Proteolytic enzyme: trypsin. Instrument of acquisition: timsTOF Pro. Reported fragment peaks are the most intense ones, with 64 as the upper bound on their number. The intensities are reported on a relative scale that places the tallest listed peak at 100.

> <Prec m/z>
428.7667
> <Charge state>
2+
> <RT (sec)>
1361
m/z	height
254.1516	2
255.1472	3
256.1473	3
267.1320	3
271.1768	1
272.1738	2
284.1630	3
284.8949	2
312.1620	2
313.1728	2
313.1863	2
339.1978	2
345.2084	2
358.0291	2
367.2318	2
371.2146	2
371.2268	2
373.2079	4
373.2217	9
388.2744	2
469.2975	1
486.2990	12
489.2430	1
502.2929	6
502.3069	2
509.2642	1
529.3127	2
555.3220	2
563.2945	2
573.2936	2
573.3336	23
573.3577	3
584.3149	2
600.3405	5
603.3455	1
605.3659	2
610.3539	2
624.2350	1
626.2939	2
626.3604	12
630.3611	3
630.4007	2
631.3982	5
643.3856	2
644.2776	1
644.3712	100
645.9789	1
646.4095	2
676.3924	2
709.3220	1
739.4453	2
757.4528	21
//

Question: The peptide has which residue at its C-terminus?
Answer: R (arginine).

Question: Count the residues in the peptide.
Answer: 8 residues in total.

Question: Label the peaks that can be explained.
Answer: 255.1472 [y2-NH3+]; 272.1738 [y2+]; 371.2268 [b4+]; 373.2079 [internal ASLT]; 373.2217 [y3+]; 486.2990 [y4+]; 555.3220 [y5-H2O+]; 573.3336 [y5+]; 626.3604 [y6-H2O+]; 644.3712 [y6+]; 739.4453 [y7-H2O+]; 757.4528 [y7+]

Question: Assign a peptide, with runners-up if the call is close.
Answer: VLASLTPR - 99%

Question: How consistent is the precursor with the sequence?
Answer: Calculated m/z 428.7662 implies an error of +1.2 ppm.